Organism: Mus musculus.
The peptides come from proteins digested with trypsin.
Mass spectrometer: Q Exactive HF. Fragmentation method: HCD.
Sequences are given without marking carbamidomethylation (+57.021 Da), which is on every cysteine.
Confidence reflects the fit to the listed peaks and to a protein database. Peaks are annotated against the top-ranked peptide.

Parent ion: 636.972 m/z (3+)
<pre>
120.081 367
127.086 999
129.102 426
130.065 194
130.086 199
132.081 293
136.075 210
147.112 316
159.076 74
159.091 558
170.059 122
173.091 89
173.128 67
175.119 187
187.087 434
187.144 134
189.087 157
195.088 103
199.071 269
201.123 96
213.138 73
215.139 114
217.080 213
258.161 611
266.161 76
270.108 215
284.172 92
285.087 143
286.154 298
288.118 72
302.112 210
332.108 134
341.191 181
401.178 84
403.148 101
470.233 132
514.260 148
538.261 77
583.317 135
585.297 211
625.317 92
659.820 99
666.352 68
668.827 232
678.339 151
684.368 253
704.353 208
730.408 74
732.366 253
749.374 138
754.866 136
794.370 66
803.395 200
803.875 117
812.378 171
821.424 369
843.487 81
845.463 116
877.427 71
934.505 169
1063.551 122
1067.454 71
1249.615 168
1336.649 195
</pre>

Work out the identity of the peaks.
- 147.112: y1
- 284.172: y2
- 341.191: y3
- 470.233: y4
- 583.317: y5
- 684.368: y6
- 821.424: y7
- 934.505: y8
- 1063.551: y9
- 1249.615: y11
- 625.317: y11^2
- 1336.649: y12
- 668.827: y12^2
- 704.353: y13^2
- 754.866: y14^2
- 812.378: y15^2
- 286.154: b2
- 401.178: b3
- 129.102: y1-H2O
- 130.086: y1-NH3
- 266.161: y2-H2O
- 666.352: y6-H2O
- 659.820: y12-H2O^2
- 803.875: y15-NH3^2
- 258.161: a2
- 159.076: int AS
- 173.091: int TA
- 187.144: int TL-CO
- 189.087: int DT-CO
- 195.088: int GH
- 199.071: int DT-H2O
- 215.139: int TL
- 217.080: int DT
- 270.108: int DTA-H2O
- 288.118: int DTA
- 302.112: int WD
- 159.091: imm. W

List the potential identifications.
VWDTASGEELHTLEGHK
Confidence in the match: very strong, 99%
Not ruled out: none in contention

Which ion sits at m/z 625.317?
The identity of the m/z 625.317 peak is y11^2: the last 11 residues (GEELHTLEGHK), charge 2+.